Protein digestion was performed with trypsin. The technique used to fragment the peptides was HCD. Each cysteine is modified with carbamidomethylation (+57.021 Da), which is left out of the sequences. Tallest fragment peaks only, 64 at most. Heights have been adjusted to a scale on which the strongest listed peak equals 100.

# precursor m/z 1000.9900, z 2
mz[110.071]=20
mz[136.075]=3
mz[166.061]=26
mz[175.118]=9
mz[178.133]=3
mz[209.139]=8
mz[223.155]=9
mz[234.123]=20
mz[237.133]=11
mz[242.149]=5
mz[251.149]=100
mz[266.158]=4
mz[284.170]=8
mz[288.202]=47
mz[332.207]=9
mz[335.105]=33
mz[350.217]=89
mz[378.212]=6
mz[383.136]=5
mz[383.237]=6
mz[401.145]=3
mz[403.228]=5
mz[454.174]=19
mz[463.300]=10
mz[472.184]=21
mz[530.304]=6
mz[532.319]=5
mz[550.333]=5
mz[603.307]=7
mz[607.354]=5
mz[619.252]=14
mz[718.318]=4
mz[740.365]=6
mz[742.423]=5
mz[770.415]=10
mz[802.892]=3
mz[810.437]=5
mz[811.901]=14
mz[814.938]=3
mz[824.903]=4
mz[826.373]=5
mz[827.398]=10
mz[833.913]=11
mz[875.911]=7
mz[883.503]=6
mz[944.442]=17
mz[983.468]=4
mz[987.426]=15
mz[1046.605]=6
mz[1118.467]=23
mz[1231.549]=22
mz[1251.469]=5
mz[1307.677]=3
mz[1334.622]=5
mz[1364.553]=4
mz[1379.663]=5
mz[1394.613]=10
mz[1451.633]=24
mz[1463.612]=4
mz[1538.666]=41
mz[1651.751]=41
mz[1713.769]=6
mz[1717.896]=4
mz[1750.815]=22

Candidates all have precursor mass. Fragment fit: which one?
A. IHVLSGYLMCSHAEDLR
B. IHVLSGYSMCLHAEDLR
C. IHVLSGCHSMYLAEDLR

A fits best. Matched b and y ions per candidate: 25 for A, 21 for B and 18 for C.

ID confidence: 90%
Fragment annotation: {"110.071": "imm H", "136.075": "imm Y", "175.118": "y1", "209.139": "int. HV-CO", "223.155": "a2", "237.133": "int. HV", "251.149": "b2", "288.202": "y2", "332.207": "b3-H2O", "350.217": "b3", "403.228": "y3", "463.300": "b4", "532.319": "b5-H2O", "550.333": "b5", "603.307": "y5", "607.354": "b6", "740.365": "y6", "742.423": "a7", "770.415": "b7", "826.373": "y14++", "827.398": "y7", "875.911": "y15++", "883.503": "b8", "944.442": "y16++", "987.426": "y8", "1118.467": "y9", "1231.549": "y10", "1394.613": "y11", "1451.633": "y12", "1538.666": "y13", "1651.751": "y14", "1713.769": "b15", "1750.815": "y15"}